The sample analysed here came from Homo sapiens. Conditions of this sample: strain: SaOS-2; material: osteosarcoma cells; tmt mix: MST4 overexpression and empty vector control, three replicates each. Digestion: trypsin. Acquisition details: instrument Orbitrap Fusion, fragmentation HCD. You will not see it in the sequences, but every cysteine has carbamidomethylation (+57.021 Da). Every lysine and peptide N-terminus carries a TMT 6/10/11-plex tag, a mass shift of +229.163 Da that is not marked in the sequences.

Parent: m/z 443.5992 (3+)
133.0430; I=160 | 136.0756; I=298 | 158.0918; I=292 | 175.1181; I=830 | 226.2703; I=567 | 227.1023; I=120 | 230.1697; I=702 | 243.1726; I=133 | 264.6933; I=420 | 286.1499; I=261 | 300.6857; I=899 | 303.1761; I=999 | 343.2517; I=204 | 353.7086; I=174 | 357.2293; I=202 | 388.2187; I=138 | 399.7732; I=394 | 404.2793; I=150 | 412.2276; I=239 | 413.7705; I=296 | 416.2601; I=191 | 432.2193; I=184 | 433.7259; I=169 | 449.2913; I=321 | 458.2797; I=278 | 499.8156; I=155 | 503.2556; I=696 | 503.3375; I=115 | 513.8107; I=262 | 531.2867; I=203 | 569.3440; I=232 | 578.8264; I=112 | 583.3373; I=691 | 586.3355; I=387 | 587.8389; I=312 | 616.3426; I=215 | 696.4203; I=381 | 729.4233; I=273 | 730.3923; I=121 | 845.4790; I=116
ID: VRDLLAEQR [almost certain]
Molecular formula: C54[13C]4H102N17[15N]O17; Mass error: -1.3 ppm; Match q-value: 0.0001; Organism: Homo sapiens; Neutral mass: 1327.776 Da
Peak assignments: 175.12 y1; 303.18 y2; 432.22 y3; 503.26 y4; 616.34 y5; 729.42 y6; 243.17 b2^2; 300.69 b3^2; 357.23 b4^2; 413.77 b5^2; 449.29 b6^2; 513.81 b7^2; 158.09 y1-17; 286.15 y2-17; 583.34 b3-17; 696.42 b4-17; 230.17 whole tag